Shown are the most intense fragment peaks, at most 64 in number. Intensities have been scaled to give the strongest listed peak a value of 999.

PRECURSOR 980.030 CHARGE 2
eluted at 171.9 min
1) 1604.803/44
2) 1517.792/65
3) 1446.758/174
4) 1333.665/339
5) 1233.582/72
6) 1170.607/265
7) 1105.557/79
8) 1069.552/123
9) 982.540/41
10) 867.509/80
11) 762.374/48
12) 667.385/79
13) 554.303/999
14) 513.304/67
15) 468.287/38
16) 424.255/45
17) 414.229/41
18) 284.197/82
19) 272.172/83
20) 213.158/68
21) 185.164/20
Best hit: LVAASALYTSDSLLPGQPR, probability 0.99
Modifications: none
Calculated mass: 1958.0473 Da
Explained intensity: 90%
Backbone bonds with an ion: 13 of 18
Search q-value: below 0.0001
Source protein: 2-amino-4-hydroxy-6-hydroxymethyldihydropteridine pyrophosphokinase (folK, Q88DX0)
Protein's organism: Pseudomonas putida
Neutral mass: 1958.045 Da
Order not shown by the fragments: L1-V2, S12-L13, P15-Q17, P18-R19
Peak identities:
185.164 a2
213.158 b2
272.172 y2
284.197 b3
424.255 b5-18
513.304 b6
554.303 y5
667.385 y6
867.509 y8
982.540 y9
1069.552 y10
1170.607 y11
1333.665 y12
1446.758 y13
1517.792 y14
1604.803 y15

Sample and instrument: The sample is from Pseudomonas putida KT2440. Experimental condition: strain: PaW85 (KT2440 isogenic); material: whole cells; genotype: wild type; medium: M9 glucose + casamino acids; time: mid-log phase. The protease used was trypsin. Analysis was carried out on LTQ Orbitrap XL.